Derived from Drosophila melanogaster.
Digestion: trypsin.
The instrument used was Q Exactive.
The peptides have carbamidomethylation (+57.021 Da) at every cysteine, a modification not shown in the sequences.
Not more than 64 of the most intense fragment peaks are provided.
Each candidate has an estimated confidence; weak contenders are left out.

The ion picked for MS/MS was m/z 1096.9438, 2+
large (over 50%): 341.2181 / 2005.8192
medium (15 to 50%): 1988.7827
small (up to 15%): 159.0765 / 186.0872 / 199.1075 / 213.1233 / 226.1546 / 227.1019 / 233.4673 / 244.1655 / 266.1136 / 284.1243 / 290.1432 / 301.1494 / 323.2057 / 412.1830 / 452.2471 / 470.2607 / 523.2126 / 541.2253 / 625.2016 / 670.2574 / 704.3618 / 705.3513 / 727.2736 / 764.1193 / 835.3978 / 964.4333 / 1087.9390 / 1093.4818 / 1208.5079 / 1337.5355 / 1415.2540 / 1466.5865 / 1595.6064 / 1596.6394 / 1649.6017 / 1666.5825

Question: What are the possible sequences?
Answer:
* DAPEGQEEEDEEMSFEPPK (very likely, 95%)

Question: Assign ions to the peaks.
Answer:
341.2181  y3
1988.7827  y17-H2O
227.1019  int(PE)
244.1655  y2
284.1243  b3
412.1830  int(PEGQ)
1337.5355  y11
1466.5865  y12
541.2253  int(PEGQE)
199.1075  int(PE-CO)
704.3618  y6
1208.5079  y10
470.2607  y4
1093.4818  y9
964.4333  y8
835.3978  y7
1087.9390  precursor-H2O 2+
159.0765  a2
323.2057  y3-H2O
226.1546  y2-H2O
266.1136  b3-H2O
452.2471  y4-H2O
186.0872  int(GQ)

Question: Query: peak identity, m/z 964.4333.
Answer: m/z 964.4333 represents y8, namely the last 8 residues (EMSFEPPK), charge 1+.

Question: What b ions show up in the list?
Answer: b3.

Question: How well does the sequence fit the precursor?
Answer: The error is -0.4 ppm, given a calculated m/z of 1096.9442.